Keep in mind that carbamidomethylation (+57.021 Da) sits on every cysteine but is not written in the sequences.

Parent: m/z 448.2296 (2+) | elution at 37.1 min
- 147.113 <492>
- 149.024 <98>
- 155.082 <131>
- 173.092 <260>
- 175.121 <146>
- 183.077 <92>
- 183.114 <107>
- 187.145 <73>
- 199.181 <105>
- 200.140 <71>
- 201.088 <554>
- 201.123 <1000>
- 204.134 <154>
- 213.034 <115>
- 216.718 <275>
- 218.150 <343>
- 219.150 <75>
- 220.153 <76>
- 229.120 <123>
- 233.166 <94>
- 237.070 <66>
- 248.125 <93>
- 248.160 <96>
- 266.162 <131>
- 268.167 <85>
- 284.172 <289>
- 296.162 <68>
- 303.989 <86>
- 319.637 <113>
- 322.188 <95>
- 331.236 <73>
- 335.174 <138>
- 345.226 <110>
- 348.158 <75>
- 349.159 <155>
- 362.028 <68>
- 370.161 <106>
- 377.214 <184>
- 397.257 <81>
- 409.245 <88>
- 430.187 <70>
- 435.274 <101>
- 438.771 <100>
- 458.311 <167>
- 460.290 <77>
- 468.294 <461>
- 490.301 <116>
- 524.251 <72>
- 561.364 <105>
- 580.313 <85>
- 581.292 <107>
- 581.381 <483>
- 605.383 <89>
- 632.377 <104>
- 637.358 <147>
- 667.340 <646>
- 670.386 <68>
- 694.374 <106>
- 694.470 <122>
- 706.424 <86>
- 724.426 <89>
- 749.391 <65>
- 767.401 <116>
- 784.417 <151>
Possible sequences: {"DLSNTFAK": "very strong"}
PTMs: none
Mass error: -0.1 ppm
Share of listed intensity explained: 27%
Bond coverage: 5 of 7
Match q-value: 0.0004
Protein match: Syntaxin-5 (STX5, Q08DB5)
Position in protein: 104-111
Species: Bos taurus
Observed mass: 894.445 Da
Residues whose order the peaks leave open: D1-L2, T5-F6
Fragment assignments: y1 = 147.113, y2-H2O = 200.140, a2 = 201.123, y2 = 218.150, b2 = 229.120, b4 = 430.187, y5 = 580.313, y6 = 667.340

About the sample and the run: Derived from Bos taurus. The sample: material: testes parenchyma. Proteolysis was carried out with trypsin. Instrument and fragmentation method: Q Exactive, HCD.